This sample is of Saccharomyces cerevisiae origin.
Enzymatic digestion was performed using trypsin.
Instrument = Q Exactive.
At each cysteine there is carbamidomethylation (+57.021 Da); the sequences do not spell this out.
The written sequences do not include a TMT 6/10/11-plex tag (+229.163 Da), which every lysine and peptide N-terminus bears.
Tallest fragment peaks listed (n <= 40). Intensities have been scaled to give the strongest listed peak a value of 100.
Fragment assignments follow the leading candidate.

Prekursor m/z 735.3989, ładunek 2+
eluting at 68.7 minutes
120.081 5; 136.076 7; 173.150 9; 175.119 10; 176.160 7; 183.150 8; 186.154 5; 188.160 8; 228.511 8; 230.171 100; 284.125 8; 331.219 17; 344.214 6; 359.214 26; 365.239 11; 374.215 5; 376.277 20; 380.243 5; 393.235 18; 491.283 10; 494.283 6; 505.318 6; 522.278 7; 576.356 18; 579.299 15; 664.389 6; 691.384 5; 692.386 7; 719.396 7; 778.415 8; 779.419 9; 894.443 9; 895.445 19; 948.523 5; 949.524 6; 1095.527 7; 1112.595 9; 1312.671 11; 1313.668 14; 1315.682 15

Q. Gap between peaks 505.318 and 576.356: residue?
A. Spacing 71.038 -> alanine (A), residue mass 71.037.

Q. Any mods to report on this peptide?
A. No modification to report.

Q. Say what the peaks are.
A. y1 +K 376.277 | y2 +E 505.318 | y3 +A 576.356 | y4 +D 691.384 | y5 +S 778.415 | y7 +GI 948.523 | b1 +E 359.214 | b2 +Y 522.278 | b3 +G 579.299 | b4 +I 692.386 | b5 +S 779.419 | b6 +D 894.443 | a1 331.219 | a2 494.283 | a4 664.389 | immonium Y 136.076 | tag ion 230.171

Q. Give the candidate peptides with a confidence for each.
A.
1. EYGISDAEK [99%]